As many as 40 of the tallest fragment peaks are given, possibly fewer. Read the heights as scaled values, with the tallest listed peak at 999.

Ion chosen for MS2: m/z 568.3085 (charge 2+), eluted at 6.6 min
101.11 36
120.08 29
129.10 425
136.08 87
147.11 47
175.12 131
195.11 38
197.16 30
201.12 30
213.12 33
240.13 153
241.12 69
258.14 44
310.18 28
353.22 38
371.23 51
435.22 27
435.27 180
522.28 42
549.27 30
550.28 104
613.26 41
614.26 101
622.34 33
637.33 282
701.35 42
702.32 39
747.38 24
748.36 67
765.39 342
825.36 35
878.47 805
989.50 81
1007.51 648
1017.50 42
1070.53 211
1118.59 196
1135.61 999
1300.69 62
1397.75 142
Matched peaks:
101.11 a1
120.08 F immonium
175.12 y1
240.13 b2-H2O
241.12 b2-NH3
258.14 b2
353.22 b3-H2O
371.23 b3
435.27 y3
637.33 y5
701.35 b6
747.38 y6-H2O
748.36 y6-NH3
765.39 y6
878.47 y7
989.50 y8-H2O
1007.51 y8
1135.61 parent
Candidates, best first:
- KELQSDFLR, high
Chemical formula: C50H82N14O16; Cleavages seen: 6 of 8; Measured neutral mass: 1134.602 Da

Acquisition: The enzyme used for digestion was trypsin. MS instrument: Orbitrap Fusion Lumos.